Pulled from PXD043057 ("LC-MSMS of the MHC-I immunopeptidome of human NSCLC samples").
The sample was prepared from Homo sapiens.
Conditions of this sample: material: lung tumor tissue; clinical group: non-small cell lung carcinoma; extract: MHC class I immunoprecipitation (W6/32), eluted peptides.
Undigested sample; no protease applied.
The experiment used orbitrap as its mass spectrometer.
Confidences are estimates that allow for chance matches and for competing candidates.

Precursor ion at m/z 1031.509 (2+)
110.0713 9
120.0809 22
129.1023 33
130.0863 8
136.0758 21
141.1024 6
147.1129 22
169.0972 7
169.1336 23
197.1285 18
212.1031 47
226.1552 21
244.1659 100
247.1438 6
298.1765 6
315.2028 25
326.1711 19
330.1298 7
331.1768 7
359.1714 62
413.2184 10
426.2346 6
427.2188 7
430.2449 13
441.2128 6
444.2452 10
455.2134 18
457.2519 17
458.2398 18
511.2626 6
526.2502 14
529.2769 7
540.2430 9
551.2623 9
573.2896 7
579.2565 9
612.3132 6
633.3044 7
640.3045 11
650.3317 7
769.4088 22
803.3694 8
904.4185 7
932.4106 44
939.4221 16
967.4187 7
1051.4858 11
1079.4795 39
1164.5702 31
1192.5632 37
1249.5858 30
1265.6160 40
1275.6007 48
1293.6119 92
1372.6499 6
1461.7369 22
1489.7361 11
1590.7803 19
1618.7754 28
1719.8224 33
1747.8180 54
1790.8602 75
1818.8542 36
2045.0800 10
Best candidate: GPRAEEYEFLTPVEEAPK
Estimated confidence: 99%
Modified residues: none | Molecular formula: C93H140N22O31 | Calculated mass: 2061.0055 Da | Source protein: Rho GDP-dissociation inhibitor 1 (ARHGDIA, P52565) | Residues: 150-167 | Organism: Homo sapiens | Order taken from the database: G1-E5, P12-V13
Annotation: 244.1659: y2; 1293.6119: b11; 1790.8602: a16; 1747.8180: b15; 1275.6007: b11-H2O; 932.4106: b8; 1265.6160: a11; 1079.4795: b9; 1192.5632: b10; 1818.8542: b16; 129.1023: y1-H2O; 1719.8224: a15; 1164.5702: a10; 1618.7754: b14; 315.2028: y3; 169.1336: int PV-CO; 769.4088: y7; 147.1129: y1; 120.0809: imm F; 1461.7369: a13; 226.1552: y2-H2O; 136.0758: imm Y; 326.1711: int PVE; 1590.7803: a14; 455.2134: int PVEE; 197.1285: int PV; 526.2502: int PVEEA; 640.3045: b6; 1489.7361: b13; 1051.4858: a9; 444.2452: y4; 540.2430: b9++; 803.3694: b7; 130.0863: y1-NH3; 169.0972: int AP; 573.2896: y5; 427.2188: y4-NH3; 904.4185: a8; 330.1298: int AEE; 511.2626: b5; 426.2346: y4-H2O; 1372.6499: b12-H2O; 612.3132: a6; 141.1024: int AP-CO; 298.1765: y3-NH3